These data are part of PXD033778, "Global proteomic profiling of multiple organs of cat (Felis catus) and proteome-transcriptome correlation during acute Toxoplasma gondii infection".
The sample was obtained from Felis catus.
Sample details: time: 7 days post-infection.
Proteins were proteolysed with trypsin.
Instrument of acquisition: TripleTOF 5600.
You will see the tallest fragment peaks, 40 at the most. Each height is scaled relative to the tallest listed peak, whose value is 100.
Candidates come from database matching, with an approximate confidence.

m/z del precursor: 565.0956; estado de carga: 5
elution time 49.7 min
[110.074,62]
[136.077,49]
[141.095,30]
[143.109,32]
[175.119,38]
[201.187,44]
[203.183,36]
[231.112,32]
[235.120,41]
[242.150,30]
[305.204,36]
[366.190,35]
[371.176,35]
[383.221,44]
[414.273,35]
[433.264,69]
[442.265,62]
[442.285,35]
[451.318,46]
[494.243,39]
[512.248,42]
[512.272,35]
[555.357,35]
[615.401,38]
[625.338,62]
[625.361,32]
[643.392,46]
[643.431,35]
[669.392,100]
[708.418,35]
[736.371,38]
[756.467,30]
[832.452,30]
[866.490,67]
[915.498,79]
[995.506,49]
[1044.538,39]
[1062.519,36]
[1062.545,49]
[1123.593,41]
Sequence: [iTRAQ8plex]-HLNYTEFTQFLQELQLEHAR
Match probability: 99%
Mods: an iTRAQ 8-plex tag on the N-terminus; Bond coverage: 11 of 19; Organism: Felis catus; Neutral mass: 2820.442 Da; Residues the ladder does not order: T5-E6, F7-L11, Q12-E13, L14-Q15, H18-A19
Ions assigned: 136.077 [immonium Y] | 175.119 [y1] | 242.150 [int LQ] | 366.190 [y3-NH3] | 383.221 [y3] | 414.273 [a1] | 442.265 [b1] | 494.243 [y4-H2O] | 512.248 [y4] | 555.357 [b2] | 625.338 [y5] | 669.392 [b3] | 736.371 [y6-NH3] | 832.452 [b4] | 866.490 [y7] | 915.498 [b5-H2O] | 995.506 [y16++] | 1044.538 [b6-H2O] | 1062.545 [b6] | 1123.593 [y9]